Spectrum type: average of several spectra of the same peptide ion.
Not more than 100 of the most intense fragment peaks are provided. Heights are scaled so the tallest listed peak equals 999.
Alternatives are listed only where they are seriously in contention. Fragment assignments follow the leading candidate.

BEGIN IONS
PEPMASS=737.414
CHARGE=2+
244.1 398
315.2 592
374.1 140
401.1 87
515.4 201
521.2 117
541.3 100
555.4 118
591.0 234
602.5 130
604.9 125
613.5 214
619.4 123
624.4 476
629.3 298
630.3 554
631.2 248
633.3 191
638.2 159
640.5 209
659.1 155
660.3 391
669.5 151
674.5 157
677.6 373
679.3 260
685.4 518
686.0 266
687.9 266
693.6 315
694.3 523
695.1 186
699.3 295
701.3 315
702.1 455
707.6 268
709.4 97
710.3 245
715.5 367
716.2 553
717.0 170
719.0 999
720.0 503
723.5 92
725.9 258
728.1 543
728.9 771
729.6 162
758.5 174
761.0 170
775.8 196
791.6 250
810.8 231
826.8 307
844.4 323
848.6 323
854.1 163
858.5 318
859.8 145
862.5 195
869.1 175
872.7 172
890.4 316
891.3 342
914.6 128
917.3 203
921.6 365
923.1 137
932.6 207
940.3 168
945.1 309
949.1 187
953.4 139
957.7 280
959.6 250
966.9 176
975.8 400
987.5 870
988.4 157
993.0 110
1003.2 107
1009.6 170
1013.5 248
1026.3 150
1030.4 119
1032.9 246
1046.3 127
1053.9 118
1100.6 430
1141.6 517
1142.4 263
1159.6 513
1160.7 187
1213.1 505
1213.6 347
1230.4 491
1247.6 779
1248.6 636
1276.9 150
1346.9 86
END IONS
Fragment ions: y2 = 244.1, y3 = 315.2, y5 = 515.4, y6 = 630.3, y9 = 987.5, y10 = 1100.6, y11 = 1247.6, y11++ = 624.4, b3 = 374.1, b7 = 844.4, b8 = 959.6, b10 = 1159.6, b10-H2O = 1141.6, parent-H2O++ = 728.1, y6 13C = 631.2, y9 13C = 988.4, b10-H2O 13C = 1142.4, b10 13C = 1160.7, y11 13C = 1248.6
Possible peptides: {"IIFIDEIDSIAPK": "99%"}
Elemental formula: C69H112N14O21; Calculated monoisotopic mass: 1472.8126 Da; Matched intensity: 28%; Backbone bonds with an ion: 7 of 12; Protein's organism: Schizosaccharomyces pombe; Order not fixed by the main ion series: D5-I7, S9-I10, P12-K13

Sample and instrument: Species of origin: Schizosaccharomyces pombe. Dissociation method: CID. Low-resolution MS/MS; allow 0.5 m/z on fragment masses.